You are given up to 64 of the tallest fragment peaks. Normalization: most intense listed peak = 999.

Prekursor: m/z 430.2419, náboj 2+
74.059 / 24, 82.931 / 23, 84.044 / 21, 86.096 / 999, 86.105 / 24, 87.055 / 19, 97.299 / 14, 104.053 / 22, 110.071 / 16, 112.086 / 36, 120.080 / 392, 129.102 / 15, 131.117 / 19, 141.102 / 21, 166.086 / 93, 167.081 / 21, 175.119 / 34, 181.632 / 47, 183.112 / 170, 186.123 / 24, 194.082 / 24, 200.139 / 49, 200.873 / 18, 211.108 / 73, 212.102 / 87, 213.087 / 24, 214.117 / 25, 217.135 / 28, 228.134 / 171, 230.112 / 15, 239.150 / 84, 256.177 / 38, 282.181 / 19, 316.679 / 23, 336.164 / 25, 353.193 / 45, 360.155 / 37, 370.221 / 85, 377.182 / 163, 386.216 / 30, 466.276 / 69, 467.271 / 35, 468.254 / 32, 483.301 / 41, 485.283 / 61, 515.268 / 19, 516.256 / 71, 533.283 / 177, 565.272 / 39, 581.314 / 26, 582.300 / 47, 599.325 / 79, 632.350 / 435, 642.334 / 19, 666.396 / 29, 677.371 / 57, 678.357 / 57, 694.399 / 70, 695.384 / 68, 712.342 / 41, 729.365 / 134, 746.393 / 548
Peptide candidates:
1) LNVRPNF: 99%
Stretches of unproven order: P5-N6
Peak annotations: 86.096 = L/I immonium; 87.055 = N immonium; 112.086 = R-NH3 immonium; 120.080 = F immonium; 166.086 = y1; 186.123 = internal NV-CO; 200.139 = a2; 211.108 = b2-NH3; 212.102 = internal PN; 214.117 = internal NV; 228.134 = b2; 256.177 = internal VR; 316.679 = y5^2; 360.155 = y3-NH3; 370.221 = internal NVR; 377.182 = y3; 466.276 = b4-NH3; 467.271 = internal NVRP; 483.301 = b4; 515.268 = y4-H2O; 516.256 = y4-NH3; 533.283 = y4; 632.350 = y5; 677.371 = b6-NH3; 694.399 = b6; 729.365 = y6-NH3; 746.393 = y6

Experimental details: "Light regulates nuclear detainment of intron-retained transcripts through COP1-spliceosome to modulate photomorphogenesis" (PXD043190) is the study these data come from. This one is from Arabidopsis thaliana. Sample details: genotype: DCS2 overexpression (YFP tag); treatment: immunoprecipitation bait DCS2 (YFP tag). The sample was digested using trypsin. The peptide ions were fragmented by HCD; the mass spectrometer was Orbitrap Fusion.